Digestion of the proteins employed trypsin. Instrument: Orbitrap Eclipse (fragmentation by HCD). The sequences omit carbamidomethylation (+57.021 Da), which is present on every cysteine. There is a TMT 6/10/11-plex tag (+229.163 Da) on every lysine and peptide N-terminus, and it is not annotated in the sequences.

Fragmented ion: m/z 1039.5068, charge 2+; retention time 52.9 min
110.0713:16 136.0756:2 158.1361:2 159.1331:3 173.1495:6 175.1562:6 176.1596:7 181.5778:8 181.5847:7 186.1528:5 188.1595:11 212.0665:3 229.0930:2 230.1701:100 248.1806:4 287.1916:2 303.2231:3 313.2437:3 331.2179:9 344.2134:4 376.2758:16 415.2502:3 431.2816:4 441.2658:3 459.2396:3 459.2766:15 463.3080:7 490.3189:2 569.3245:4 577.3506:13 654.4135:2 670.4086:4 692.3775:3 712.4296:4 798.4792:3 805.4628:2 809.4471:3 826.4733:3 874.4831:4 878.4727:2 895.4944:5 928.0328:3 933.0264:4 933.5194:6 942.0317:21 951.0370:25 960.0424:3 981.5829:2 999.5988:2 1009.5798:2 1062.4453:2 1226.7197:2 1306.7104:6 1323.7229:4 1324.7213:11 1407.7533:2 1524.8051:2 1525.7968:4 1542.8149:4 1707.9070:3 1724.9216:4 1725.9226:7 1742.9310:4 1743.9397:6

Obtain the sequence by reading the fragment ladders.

The precursor has m/z 1039.5068 and charge 2+, which gives a neutral mass of 2076.999 Da.

y ions: C-terminus first, starting mass water plus a proton (19.018):
y1 376.2758: +357.2580 = K(+229.16)
y2 463.3080: +87.0322 = S
y3 577.3506: +114.0426 = N
y4 692.3775: +115.0269 = D
y5 805.4628: +113.0853 = L/I
From the last y ion up to MH+: 1272.54 = a gap of unknown composition

b ions in order from the N-terminus, measured from a proton (1.007):
b1 331.2179: +330.2106 = T with the terminal +229.16
b2 459.2766: +128.0587 = Q
b4 712.4296: +253.1530 = a gap that fits P + R (order open)
b5 826.4733: +114.0437 = N

Given the precursor mass, the b ion at 826.4733 and the y ion at 805.4628 break bonds that are 447.08 apart: a gap of unknown composition

Putting the steps together: TQ<gap 253.1530>N<gap 447.08>LDNSK. This is not a full sequence. Read L as L or I.

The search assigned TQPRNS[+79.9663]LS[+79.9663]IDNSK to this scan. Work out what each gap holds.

253.1530: PR, 253.154 by calculation
447.08: S[+79.9663]LS[+79.9663], 447.081 by calculation
The peptide's calculated mass is 2077.001 Da.

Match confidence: almost certain
Fragment annotation: 376.28 [y(1)], 463.31 [y(2)], 577.35 [y(3)], 692.38 [y(4)], 805.46 [y(5)], 331.22 [b(1)], 459.28 [b(2)], 712.43 [b(4)], 826.47 [b(5)], 874.48 [y(6)-H3PO4], 441.27 [b(2)-H2O], 809.45 [b(5)-NH3], 895.49 [b(6)-H3PO4], 303.22 [a(1)], 431.28 [a(2)], 798.48 [a(5)], 230.17 [whole tag]